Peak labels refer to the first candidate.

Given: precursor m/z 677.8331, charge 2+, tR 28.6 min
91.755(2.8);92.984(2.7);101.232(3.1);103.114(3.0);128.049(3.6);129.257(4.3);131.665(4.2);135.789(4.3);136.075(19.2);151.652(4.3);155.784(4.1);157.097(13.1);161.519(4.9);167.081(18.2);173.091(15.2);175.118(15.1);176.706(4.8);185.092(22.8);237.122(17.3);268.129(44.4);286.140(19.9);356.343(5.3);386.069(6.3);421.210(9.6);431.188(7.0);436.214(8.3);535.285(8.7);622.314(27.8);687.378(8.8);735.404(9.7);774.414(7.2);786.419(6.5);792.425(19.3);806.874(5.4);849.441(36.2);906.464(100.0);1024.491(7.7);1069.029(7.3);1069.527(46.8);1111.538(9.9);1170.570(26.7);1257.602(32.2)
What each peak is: 175.118 = y1, 436.214 = y4, 535.285 = y5, 622.314 = y6, 735.404 = y7, 792.425 = y8, 849.441 = y9, 906.464 = y10, 1069.527 = y11, 1170.570 = y12, 1257.602 = y13, 185.092 = b2, 286.140 = b3, 774.414 = y8-H2O, 167.081 = b2-H2O, 268.129 = b3-H2O, 431.188 = b4-H2O, 157.097 = a2, 136.075 = Y immonium
Sequence: PSTYGGGLSVSSSR [99%]
Formula: C56H91N17O22; Precursor error: -0.6 ppm; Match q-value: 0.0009; Protein match: Keratin, type I cytoskeletal 14 (KRT14, P02533); Organism: Homo sapiens; Precursor neutral mass: 1353.652 Da; Cleavage: one end was not made by the enzyme

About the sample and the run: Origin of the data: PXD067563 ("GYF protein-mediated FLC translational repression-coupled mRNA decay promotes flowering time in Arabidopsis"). Organism(s): Arabidopsis thaliana. Conditions of this sample: material: seedlings; time: 1 week old; genotype: gyf-1 complemented with pGYF1-GYF1-GFP; treatment: GFP-Trap pull-down; extract: GFP-Trap immunoprecipitate, on-bead digest. Digestion was done with trypsin. Instrument: Orbitrap Eclipse, HCD.